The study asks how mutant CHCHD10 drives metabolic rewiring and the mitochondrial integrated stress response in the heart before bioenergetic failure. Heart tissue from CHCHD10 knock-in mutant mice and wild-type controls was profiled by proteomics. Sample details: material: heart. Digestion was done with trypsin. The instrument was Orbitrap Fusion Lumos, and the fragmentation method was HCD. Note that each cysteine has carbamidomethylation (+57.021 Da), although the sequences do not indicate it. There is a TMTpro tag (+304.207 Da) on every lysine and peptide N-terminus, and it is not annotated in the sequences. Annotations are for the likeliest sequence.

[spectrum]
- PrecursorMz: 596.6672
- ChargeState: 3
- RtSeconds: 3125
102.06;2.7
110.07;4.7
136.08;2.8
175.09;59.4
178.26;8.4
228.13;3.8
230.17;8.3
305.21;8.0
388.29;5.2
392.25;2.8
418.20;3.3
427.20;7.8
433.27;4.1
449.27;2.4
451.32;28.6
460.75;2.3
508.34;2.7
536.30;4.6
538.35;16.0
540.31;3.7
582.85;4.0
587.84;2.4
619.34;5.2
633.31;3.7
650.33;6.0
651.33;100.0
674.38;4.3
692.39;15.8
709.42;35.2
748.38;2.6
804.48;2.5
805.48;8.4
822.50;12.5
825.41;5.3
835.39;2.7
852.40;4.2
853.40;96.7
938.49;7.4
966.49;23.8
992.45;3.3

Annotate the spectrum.
451.32	y_1 +K
538.35	y_2 +S
709.42	y_4 +NG
822.50	y_5 +L
392.25	b_1 +S
449.27	b_2 +G
536.30	b_3 +S
651.33	b_4 +D
853.40	b_5 +W(ox)
966.49	b_6 +I
692.39	y_4-NH3
804.48	y_5-H2O
805.48	y_5-NH3
633.31	b_4-H2O
835.39	b_5-H2O
825.41	a_5
938.49	a_6
228.13	int(LN)
305.21	tag ion

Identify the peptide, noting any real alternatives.
- SGSDW(ox)ILNGSK, probable, 90%

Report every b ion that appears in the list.
b1, b2, b3, b4, b5 and b6.

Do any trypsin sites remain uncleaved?
None were missed.

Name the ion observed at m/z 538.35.
The ion at m/z 538.35 is y_2, corresponding to the last 2 residues (SK), charge 1+.

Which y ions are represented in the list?
y1, y2, y4 and y5.